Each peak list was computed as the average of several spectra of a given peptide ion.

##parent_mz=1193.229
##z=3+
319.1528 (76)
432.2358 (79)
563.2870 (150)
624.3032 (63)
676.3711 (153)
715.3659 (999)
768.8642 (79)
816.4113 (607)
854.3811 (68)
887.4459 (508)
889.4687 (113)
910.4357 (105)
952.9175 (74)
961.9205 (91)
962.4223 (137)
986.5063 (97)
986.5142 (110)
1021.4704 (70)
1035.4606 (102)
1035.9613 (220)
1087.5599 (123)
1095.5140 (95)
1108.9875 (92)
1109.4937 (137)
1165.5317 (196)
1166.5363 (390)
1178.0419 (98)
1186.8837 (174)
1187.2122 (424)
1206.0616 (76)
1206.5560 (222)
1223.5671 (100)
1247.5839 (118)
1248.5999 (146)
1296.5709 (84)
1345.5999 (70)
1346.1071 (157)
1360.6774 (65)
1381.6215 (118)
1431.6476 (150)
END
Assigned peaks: 319.1528 [y3]; 432.2358 [y4]; 715.3659 [y6]; 816.4113 [y7]; 887.4459 [y8]; 986.5142 [y9]; 1087.5599 [y10]; 1247.5839 [y11]; 624.3032 [y11^2]; 1360.6774 [y12]; 1021.4704 [y18^2]; 1178.0419 [y21^2]; 1206.5560 [y22^2]; 563.2870 [b6]; 676.3711 [b7]; 910.4357 [b9]; 1095.5140 [b11]; 1166.5363 [b12]; 1223.5671 [b13]; 768.8642 [b16^2]; 962.4223 [b20^2]; 1035.9613 [b21^2]; 1109.4937 [b22^2]; 1296.5709 [b25^2]; 1346.1071 [b26^2]; 1381.6215 [b27^2]; 1187.2122 [precursor-H2O^3]; 1248.5999 [y11 M+1]
Interpretation: HTAPGVLSM[Oxidation]ANAGPN[Deamidated]TN[Deamidated]GSQFFIC[Carbamidomethyl]TVATPWLDGK
Probability correct: 0.55
Lower-ranked matches: HTAPGVLSM[Oxidation]ANAGPNTN[Deamidated]GSQ[Deamidated]FFIC[Carbamidomethyl]TVATPWLDGK (0.30); HTAPGVLSM[Oxidation]ANAGPN[Deamidated]TNGSQ[Deamidated]FFIC[Carbamidomethyl]TVATPWLDGK (0.10)

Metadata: The sample was prepared from Zea mays. The data were collected using CID fragmentation.